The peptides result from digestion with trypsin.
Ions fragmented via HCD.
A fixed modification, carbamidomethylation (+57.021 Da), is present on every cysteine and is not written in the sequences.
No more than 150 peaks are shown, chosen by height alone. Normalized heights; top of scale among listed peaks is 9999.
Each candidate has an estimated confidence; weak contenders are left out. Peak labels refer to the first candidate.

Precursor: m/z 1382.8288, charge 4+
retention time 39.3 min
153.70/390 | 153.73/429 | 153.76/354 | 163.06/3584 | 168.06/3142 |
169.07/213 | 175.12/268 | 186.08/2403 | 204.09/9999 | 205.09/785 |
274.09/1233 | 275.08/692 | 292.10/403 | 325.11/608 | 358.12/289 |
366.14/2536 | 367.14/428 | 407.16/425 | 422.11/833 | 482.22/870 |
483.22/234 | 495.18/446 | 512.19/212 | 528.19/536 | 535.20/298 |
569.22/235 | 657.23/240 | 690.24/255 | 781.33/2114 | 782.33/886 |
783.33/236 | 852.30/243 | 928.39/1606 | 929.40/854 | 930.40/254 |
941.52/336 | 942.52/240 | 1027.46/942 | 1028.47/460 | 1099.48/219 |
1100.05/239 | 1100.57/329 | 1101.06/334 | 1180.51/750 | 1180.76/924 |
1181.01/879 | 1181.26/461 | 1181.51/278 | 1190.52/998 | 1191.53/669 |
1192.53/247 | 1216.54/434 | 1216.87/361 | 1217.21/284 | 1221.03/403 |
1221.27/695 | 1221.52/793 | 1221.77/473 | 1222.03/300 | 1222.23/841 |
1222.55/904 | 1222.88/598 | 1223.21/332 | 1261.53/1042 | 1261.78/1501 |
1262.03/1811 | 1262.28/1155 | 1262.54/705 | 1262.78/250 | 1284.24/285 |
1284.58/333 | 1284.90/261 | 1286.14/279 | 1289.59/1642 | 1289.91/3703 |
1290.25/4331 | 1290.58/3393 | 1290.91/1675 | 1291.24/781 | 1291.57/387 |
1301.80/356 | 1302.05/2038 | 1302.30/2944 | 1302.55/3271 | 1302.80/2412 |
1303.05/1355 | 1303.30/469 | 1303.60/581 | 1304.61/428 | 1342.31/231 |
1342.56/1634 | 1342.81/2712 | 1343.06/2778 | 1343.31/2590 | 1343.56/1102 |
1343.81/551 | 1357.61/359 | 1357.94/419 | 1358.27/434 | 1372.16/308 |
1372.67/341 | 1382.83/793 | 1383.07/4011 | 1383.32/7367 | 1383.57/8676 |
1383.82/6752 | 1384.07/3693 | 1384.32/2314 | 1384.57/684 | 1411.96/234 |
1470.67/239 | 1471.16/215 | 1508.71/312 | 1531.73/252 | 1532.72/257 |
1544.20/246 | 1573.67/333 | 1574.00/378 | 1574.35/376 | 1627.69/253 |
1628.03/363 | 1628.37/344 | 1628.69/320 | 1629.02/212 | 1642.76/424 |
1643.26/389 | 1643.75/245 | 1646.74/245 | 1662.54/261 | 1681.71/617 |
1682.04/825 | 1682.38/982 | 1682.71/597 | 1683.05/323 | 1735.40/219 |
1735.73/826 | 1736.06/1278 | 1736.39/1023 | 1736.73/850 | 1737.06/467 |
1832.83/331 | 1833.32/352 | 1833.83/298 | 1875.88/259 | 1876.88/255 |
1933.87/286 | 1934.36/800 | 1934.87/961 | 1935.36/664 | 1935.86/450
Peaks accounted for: -
Best match: not identified